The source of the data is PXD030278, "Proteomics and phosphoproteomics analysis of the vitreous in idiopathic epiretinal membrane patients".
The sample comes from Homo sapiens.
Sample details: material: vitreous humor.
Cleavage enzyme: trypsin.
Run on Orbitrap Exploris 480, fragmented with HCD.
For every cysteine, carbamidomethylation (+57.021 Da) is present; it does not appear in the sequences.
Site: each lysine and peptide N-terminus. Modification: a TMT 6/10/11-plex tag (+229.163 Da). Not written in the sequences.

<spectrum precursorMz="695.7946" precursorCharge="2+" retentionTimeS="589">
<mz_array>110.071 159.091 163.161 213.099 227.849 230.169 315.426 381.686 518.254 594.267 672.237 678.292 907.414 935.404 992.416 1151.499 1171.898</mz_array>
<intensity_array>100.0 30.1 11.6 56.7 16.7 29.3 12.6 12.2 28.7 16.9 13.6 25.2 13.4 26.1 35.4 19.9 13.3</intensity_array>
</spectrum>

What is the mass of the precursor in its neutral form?
That works out to 1389.575 Da: (m/z − 1.00728) × 2.

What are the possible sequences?
CQCQEGWHG [confident]

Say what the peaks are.
110.071 imm H; 159.091 imm W; 213.099 y2; 230.169 whole tag; 678.292 b3; 992.416 b6

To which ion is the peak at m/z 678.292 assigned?
Ion b3 is the peak at m/z 678.292: the first 3 residues (CQC), charge 1+.